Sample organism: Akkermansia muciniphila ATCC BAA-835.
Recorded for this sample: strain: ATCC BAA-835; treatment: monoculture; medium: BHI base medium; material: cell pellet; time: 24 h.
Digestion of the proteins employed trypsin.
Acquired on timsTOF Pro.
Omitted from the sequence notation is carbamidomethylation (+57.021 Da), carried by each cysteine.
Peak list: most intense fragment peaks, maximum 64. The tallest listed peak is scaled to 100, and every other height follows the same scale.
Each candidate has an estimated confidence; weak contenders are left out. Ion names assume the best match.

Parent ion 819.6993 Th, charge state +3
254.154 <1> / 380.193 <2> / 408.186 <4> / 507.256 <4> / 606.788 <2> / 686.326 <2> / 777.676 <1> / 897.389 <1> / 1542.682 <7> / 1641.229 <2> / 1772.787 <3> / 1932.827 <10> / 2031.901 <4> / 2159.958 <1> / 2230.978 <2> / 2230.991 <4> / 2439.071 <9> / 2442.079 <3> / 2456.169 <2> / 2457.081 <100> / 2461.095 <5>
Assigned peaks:
y12(2+)	606.788
y16	1542.682
y18 +MV	1772.787
y19 +C	1932.827
y20 +V	2031.901
y21 +Q	2159.958
y22 +A	2230.991
b4-H2O	408.186
b5-H2O	507.256
b8-H2O	897.389
parent	2457.081
Assignment: EPAQVCMVGDSAHDGNTAVNAGTR, probability 90%
Modified residues: only the fixed ones
Molecular formula: C97H157N33O38S2
Matched intensity: 83%
Bond coverage: 7 of 23
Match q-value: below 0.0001
Protein: phosphoglycolate phosphatase (Amuc_0179, B2ULX9)
Position in protein: 162-185
Organism: Akkermansia muciniphila
Residues the ladder does not order: E1-P2, M7-V8, G9-A12, H13-R24